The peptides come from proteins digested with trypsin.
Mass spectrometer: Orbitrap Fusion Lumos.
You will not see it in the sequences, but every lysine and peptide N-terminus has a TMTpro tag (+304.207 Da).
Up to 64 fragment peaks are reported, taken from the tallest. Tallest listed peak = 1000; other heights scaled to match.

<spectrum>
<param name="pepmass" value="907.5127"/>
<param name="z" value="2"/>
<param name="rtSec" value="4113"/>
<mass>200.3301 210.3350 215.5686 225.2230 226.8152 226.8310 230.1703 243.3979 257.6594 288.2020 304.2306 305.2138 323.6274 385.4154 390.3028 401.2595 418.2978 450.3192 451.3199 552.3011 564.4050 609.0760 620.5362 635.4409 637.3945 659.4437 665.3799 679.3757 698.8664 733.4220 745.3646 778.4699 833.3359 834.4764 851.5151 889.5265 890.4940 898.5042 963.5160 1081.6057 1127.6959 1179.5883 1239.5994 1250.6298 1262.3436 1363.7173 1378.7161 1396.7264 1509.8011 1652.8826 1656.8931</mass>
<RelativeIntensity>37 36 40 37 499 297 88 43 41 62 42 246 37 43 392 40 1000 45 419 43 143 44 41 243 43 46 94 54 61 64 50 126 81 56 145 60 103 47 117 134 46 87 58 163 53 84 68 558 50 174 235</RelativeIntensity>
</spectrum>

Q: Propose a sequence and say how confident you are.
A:
1. LPSMTESEAIK	99%

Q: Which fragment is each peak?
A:
tag ion 305.21
a1 390.30
b1 418.30
y1 451.32
y2 564.41
y3 635.44
y10²⁺ 698.87
b4 733.42
b5 834.48
y5 851.52
prec-H2O²⁺ 898.50
b6 963.52
y7 1081.61
b8 1179.59
b9 1250.63
b10 1363.72
y10-H2O 1378.72
y10 1396.73

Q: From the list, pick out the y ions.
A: y1, y2, y3, y5, y7 and y10.

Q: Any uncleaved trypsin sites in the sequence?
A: None.